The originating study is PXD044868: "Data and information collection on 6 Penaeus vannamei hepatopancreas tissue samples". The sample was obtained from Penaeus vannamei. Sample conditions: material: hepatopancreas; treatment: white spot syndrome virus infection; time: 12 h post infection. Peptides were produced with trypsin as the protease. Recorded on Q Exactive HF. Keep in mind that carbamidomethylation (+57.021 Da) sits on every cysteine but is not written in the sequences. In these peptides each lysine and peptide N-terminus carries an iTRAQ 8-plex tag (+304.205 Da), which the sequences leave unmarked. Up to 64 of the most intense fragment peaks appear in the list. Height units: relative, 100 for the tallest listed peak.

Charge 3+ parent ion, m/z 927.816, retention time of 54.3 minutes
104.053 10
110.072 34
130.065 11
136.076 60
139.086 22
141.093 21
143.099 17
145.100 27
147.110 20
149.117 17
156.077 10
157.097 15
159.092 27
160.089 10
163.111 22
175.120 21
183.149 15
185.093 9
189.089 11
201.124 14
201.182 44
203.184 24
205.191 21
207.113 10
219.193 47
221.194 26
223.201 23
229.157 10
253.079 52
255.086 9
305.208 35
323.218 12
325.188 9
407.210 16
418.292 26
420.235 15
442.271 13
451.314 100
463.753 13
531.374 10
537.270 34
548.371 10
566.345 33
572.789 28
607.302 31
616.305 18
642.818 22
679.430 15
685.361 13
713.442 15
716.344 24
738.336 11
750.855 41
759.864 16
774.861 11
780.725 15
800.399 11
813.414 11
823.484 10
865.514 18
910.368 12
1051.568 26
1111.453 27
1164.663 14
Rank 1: HQDQLM[Oxidation]ASAESVLGEWLDK - 99%
Molecular formula: C107[13C]14H193N31[15N]2O39S | Calculated monoisotopic mass: 2780.4265 Da | Matched intensity: 42% | Organism: Penaeus vannamei | Residues the ladder does not order: Q2-D3, A9-E10, G14-E15
Ion assignments: imm M at 104.053 | imm H at 110.072 | imm W at 159.092 | b4++ at 407.210 | b1+ at 442.271 | y1+ at 451.314 | b5++ at 463.753 | b6++ at 537.270 | y2+ at 566.345 | b7++ at 572.789 | b8-H2O++ at 607.302 | b8++ at 616.305 | b9-H2O++ at 642.818 | y3+ at 679.430 | b3+ at 685.361 | b10++ at 716.344 | b11-H2O++ at 750.855 | b11++ at 759.864 | y18+++ at 780.725 | b12-H2O++ at 800.399 | b4+ at 813.414 | y4+ at 865.514 | y6+ at 1051.568 | y7+ at 1164.663